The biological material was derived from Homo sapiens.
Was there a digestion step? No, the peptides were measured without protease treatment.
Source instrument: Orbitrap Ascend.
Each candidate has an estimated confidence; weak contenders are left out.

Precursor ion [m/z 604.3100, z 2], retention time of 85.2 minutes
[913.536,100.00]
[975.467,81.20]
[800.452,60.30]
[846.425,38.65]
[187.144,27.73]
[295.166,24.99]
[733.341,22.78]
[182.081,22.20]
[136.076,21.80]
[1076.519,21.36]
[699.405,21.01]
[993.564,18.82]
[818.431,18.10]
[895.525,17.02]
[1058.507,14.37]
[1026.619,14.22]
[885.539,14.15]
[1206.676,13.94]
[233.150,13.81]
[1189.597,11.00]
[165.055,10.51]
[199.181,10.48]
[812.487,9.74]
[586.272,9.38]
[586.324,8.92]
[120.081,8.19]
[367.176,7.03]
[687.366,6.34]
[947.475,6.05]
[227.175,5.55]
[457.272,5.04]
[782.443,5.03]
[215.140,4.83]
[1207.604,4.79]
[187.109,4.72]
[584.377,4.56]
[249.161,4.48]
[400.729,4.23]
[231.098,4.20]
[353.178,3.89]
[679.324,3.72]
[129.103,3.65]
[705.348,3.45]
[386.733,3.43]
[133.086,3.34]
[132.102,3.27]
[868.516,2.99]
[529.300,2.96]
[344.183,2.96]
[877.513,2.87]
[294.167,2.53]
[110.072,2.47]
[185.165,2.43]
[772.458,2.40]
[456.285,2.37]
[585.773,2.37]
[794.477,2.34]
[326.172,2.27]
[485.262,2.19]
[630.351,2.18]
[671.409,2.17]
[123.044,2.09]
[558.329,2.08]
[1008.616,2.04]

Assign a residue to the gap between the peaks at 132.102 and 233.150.
Gap of 101.048 observed, consistent with residue mass 101.048 for threonine (T).

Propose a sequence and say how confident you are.
HRYEFLETL (confident)

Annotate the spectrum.
| m/z | ion |
|---|---|
| 975.47 | b7 |
| 846.43 | b6 |
| 733.34 | b5 |
| 136.08 | Y immonium |
| 1076.52 | b8 |
| 818.43 | a6 |
| 1058.51 | b8-H2O |
| 233.15 | y2 |
| 586.27 | b4 |
| 120.08 | F immonium |
| 367.18 | b5^2 |
| 947.48 | a7 |
| 457.27 | y4-H2O |
| 215.14 | y2-H2O |
| 1207.60 | prec |
| 705.35 | a5 |
| 132.10 | y1 |
| 344.18 | y3-H2O |
| 294.17 | b2 |
| 110.07 | H immonium |

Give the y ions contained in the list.
y1 and y2.

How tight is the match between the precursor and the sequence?
The error is +1.8 ppm, given a calculated m/z of 604.3089.

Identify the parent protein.
NUAK family SNF1-like kinase 2 (NUAK2, Q9H093), residues 51 to 59.